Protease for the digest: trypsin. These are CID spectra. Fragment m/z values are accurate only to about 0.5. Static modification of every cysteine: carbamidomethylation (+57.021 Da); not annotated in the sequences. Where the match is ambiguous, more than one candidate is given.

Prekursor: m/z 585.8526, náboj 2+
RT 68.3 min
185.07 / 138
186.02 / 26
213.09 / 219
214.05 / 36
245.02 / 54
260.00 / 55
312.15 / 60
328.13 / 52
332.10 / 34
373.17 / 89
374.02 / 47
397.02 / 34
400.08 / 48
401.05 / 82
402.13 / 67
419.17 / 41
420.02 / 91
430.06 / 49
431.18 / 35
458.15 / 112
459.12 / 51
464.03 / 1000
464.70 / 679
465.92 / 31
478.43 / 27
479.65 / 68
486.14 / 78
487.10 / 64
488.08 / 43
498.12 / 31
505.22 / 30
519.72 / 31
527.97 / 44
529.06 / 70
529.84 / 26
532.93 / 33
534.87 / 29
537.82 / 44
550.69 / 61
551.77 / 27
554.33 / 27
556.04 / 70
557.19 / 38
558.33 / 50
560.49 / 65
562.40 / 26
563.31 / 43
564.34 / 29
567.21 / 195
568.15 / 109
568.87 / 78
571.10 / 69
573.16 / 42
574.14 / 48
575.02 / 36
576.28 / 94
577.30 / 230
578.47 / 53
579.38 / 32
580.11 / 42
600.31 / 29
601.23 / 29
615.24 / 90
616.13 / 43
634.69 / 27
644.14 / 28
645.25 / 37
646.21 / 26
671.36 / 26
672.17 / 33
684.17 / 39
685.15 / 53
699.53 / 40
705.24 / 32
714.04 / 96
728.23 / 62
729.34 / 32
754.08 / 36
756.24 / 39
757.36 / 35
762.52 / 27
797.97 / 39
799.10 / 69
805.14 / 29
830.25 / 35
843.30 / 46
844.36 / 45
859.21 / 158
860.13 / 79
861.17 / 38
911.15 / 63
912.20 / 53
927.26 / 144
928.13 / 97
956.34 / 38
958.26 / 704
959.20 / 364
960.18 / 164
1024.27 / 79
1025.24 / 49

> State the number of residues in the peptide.
Residues: 10.

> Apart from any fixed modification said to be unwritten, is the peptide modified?
Negative.

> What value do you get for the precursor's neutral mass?
Mass (neutral) 1169.691 Da, computed as (m/z − 1.00728) × 2.

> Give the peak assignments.
y2 +IK at 260.00, y3 +L at 373.17, y4 +I at 486.14, y5 +E at 615.24, y6 +L at 728.23, y7 +D at 843.30, y8 +D at 958.26, b2 +LV at 213.09, b3 +D at 328.13, b5 +DL at 556.04, b6 +E at 685.15, a2 at 185.07, y5 13C at 616.13, y6 13C at 729.34, y8 13C at 959.20

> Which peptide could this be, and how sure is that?
* LVDDLEILIK 0.99

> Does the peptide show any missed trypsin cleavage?
No missed cleavages.

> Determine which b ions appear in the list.
b2, b3, b5 and b6.

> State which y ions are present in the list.
y2, y3, y4, y5, y6, y7 and y8.